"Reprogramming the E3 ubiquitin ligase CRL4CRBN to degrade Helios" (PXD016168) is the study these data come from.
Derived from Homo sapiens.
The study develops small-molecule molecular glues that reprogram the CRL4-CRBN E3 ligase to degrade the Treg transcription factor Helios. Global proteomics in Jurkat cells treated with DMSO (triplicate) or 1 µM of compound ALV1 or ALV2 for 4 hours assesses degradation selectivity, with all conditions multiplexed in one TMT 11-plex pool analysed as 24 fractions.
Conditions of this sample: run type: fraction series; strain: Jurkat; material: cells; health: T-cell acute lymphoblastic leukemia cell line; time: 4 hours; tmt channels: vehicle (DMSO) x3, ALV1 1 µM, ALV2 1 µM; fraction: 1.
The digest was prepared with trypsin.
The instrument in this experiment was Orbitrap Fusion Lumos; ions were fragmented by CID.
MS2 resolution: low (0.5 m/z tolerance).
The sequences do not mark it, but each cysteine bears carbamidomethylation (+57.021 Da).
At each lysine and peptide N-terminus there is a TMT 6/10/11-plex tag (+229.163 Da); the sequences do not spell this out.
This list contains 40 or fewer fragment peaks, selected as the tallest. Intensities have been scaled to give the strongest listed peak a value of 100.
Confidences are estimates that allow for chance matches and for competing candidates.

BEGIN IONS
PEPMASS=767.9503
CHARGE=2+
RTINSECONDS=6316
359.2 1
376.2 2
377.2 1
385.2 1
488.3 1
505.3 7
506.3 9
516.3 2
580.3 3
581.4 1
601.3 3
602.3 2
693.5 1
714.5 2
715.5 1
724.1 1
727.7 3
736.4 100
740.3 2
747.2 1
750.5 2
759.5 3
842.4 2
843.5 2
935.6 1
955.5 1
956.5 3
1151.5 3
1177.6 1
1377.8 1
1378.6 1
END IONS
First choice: ELELQIGM[Oxidation]K 0.90
Elemental formula: C62[13C]8H121N13[15N]2O20S; Monoisotopic mass: 1533.8842 Da; Precursor error: +1.2 ppm; Share of listed intensity explained: 17%; Backbone bonds with an ion: 4 of 8; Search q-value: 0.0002; Protein match: RUN and FYVE domain-containing protein 1 (RUFY1, Q96T51); Taxon: Homo sapiens
What each peak is: 376.2 [y1+], 505.3 [y2-H2O+], 506.3 [y2-NH3+], 580.3 [y3+], 581.4 [y3+ M+1], 601.3 [b3+], 842.4 [b5+], 955.5 [b6+]